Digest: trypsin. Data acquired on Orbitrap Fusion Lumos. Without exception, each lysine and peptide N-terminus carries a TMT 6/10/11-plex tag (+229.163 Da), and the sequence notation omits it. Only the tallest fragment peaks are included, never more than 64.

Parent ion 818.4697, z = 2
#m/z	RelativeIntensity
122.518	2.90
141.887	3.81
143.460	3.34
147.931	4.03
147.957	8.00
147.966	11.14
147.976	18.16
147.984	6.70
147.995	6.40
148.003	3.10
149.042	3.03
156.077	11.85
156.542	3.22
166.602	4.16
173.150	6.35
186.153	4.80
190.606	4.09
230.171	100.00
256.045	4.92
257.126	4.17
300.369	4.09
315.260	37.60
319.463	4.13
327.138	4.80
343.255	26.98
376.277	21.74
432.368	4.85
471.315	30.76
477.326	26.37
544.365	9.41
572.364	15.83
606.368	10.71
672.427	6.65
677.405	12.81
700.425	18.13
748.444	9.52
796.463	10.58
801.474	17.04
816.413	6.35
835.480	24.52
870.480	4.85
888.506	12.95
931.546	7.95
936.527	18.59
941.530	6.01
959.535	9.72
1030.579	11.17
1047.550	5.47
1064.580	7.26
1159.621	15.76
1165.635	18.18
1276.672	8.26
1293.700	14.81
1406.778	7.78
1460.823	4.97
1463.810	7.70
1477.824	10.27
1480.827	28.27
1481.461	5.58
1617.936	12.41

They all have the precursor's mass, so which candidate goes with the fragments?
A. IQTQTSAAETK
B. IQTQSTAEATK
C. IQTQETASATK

Answer: A

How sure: high
Peak assignments: {"y1": 376.277, "y2": 477.326, "y3": 606.368, "y4": 677.405, "y5": 748.444, "y6": 835.480, "y7": 936.527, "y8": 1064.580, "y9": 1165.635, "y10": 1293.700, "b1": 343.255, "b2": 471.315, "b3": 572.364, "b4": 700.425, "b5": 801.474, "b6": 888.506, "b7": 959.535, "b8": 1030.579, "b9": 1159.621, "y8-NH3": 1047.550, "y10-NH3": 1276.672, "b6-H2O": 870.480, "b7-H2O": 941.530, "a1": 315.260, "a3": 544.365, "a4": 672.427, "a7": 931.546, "whole tag": 230.171}